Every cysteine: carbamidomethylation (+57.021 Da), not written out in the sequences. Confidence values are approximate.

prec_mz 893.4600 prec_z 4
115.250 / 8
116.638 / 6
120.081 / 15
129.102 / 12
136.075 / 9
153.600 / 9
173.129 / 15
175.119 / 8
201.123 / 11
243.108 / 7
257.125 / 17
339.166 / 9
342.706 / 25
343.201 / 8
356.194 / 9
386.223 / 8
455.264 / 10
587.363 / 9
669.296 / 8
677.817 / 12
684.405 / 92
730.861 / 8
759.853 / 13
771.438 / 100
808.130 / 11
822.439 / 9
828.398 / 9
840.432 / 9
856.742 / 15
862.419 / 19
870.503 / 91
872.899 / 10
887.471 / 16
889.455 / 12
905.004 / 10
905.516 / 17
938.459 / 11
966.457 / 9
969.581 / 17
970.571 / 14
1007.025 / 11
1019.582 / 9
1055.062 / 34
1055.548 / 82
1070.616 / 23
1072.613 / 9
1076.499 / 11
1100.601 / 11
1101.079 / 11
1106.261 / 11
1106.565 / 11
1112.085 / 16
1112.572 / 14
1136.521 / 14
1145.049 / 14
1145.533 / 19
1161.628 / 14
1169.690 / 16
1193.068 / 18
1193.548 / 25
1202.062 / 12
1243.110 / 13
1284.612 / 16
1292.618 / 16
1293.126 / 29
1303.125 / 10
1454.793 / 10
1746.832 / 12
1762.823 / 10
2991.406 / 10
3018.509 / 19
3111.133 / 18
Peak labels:
Imm-F 120.081
Imm-Y 136.075
internal VT-CO 173.129
y1 175.119
internal VT 201.123
b2 257.125
y6++ 342.706
y7++ 386.223
b12-NH3++ 677.817
y6 684.405
y7 771.438
y8 870.503
b15-H2O++ 872.899
y17++ 905.004
y9 969.581
y10 1070.616
b10-NH3 1076.499
y20++ 1100.601
b20-NH3++ 1136.521
b20++ 1145.049
y11 1169.690
b21-NH3++ 1193.068
b23-H2O++ 1292.618
b23-NH3++ 1293.126
b15 1762.823
Peptide candidates:
1) QQTPDKPSPNMFYIDPEKGDIVTVVSPALLDR: 0.90
Mods: none; Formula: C159H252N40O51S; Theoretical neutral mass: 3569.8076 Da; Bond coverage: 11 of 31; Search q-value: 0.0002; Observed mass: 3569.811 Da

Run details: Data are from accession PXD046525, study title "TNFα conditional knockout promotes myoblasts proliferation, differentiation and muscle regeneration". Organism(s): Mus musculus. Conditions of this sample: material: primary myoblasts; genotype: floxed control (Tnf flox); time: 2 days differentiation; extract: nuclear protein fraction. Proteolytic enzyme: trypsin. These are HCD spectra acquired on Orbitrap Exploris 480.